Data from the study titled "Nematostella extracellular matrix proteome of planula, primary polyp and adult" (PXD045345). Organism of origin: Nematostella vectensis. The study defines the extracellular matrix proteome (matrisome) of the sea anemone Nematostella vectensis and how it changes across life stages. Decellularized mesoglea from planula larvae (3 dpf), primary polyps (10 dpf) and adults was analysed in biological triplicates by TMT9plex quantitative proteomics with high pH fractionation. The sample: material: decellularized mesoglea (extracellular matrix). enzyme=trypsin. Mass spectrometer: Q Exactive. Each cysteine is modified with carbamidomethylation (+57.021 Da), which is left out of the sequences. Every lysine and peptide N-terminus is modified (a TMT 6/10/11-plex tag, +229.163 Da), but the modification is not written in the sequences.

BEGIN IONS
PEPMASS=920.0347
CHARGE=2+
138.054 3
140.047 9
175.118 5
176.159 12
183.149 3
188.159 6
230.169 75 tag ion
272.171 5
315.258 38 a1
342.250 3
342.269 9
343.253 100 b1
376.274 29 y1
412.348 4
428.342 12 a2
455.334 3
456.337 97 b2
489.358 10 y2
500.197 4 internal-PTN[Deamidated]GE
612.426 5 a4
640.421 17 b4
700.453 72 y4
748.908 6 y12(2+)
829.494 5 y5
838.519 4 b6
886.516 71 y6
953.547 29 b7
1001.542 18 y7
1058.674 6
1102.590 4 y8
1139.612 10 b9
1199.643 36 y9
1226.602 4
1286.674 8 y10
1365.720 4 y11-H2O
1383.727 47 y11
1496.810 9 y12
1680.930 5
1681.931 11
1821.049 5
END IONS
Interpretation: ILPSPTN[Deamidated]GEPNLK
Assignment confidence: firm, 99%
Formula: C77[13C]8H141N17[15N]2O25; Theoretical neutral mass: 1838.0555 Da; Intensity explained: 88%; Backbone bonds with an ion: 11 of 12; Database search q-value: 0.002; Protein match: VWFA domain-containing protein (NEMVEDRAFT_v1g207953, A7S7E3); Species: Nematostella vectensis; Neutral mass: 1838.055 Da; Order not shown by the fragments: P10-N11